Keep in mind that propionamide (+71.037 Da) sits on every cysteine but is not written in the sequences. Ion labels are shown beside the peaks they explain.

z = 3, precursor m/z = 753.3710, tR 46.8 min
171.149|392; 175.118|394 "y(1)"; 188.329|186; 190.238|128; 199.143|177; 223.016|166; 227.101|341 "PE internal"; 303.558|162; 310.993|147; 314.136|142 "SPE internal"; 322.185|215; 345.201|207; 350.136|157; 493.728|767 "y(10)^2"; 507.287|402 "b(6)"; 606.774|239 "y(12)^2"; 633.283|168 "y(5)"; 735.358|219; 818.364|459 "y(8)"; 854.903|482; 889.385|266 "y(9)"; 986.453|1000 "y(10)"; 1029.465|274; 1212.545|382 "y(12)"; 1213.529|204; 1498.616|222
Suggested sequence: AGPPALPAAAAASPEPAGGAEAEER [fairly confident, 90%]
Modified residues: none
Elemental formula: C96H152N28O35
Theoretical neutral mass: 2257.0975 Da
Precursor error: -2.8 ppm
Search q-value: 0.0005
Taxon: Bos taurus
Neutral mass: 2257.091 Da

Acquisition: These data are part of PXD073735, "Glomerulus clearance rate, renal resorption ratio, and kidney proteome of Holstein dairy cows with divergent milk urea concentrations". The sample is from Bos taurus. Cleavage enzyme: trypsin. Instrument of acquisition: Q Exactive HF.